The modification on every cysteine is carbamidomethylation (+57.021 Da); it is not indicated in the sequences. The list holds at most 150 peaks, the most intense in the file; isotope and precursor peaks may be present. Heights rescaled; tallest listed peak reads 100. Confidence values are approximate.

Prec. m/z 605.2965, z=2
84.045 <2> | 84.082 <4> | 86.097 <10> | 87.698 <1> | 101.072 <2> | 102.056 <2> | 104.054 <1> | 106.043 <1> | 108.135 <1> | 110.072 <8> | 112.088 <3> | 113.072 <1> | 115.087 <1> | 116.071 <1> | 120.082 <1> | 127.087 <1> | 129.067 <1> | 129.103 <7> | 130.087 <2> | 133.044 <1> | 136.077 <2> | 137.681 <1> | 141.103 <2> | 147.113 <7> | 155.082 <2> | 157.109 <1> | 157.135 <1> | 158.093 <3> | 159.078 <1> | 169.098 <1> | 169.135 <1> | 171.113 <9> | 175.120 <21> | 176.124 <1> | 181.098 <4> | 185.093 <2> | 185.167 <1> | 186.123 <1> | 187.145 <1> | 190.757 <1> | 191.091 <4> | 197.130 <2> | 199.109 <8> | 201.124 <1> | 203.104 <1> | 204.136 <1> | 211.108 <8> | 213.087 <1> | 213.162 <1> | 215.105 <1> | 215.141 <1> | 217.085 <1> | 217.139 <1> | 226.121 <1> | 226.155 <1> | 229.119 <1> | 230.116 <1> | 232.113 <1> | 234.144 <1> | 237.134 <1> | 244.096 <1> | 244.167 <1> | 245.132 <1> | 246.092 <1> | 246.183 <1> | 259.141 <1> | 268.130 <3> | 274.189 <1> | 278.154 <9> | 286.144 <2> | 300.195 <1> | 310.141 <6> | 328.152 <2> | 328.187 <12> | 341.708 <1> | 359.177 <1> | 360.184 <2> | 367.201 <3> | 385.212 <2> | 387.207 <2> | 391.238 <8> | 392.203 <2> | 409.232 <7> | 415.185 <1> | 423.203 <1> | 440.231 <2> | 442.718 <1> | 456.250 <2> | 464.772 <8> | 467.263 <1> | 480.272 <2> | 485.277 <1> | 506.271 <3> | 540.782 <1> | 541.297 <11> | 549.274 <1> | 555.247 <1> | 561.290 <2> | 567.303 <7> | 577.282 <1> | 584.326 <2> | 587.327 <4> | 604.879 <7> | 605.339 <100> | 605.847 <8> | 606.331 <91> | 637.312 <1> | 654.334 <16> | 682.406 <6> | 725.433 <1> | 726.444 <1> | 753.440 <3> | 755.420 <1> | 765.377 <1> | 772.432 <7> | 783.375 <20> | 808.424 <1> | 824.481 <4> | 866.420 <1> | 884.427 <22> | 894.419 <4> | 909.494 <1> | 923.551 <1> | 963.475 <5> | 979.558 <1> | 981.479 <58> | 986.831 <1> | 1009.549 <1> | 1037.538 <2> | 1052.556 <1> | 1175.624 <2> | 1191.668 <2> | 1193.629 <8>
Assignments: {"84.05": "imm E-H2O", "102.06": "a1", "110.07": "imm H", "112.09": "imm R-NH3", "141.10": "int AP-CO", "157.11": "y1-H2O", "158.09": "y1-NH3", "159.08": "int SA", "169.10": "int AP", "169.14": "int VP-CO", "171.11": "int PT-CO", "175.12": "y1", "176.12": "y1+i", "181.10": "int PT-H2O", "197.13": "int VP", "199.11": "int PT", "201.12": "a2", "211.11": "b2-H2O", "217.09": "int ES", "229.12": "b2", "310.14": "int PTE-H2O", "328.15": "int PTE", "392.20": "y3-NH3", "409.23": "y3", "415.19": "int PTES", "442.72": "y8²⁺", "480.27": "y4", "540.78": "y10²⁺", "567.30": "y5", "637.31": "y6-NH3", "654.33": "y6", "783.38": "y7", "866.42": "y8-H2O", "884.43": "y8", "963.48": "y9-H2O", "981.48": "y9"}
Leading candidate: [Acetyl]-SVPTESSAPHR
Match probability: 99%
Could also be: -
Calculated mass: 1208.5786 Da
Protein: GTPase Era (era, A0ABY3Z6Z3)
Protein positions: 2-12
Protein's organism: Streptomyces rimosus
Order not fixed by the main ion series: P9-H10

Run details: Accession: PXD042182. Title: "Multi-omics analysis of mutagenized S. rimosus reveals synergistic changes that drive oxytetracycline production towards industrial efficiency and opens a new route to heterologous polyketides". Species: Streptomyces rimosus subsp. rimosus. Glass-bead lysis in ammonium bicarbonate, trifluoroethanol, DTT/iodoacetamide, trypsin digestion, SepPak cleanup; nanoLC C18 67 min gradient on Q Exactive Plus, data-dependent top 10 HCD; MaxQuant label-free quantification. Experimental condition: material: cells. Protein cleavage by trypsin. These are deconvoluted peaks, so an ion of higher charge, the precursor included, can appear at its 1+ m/z.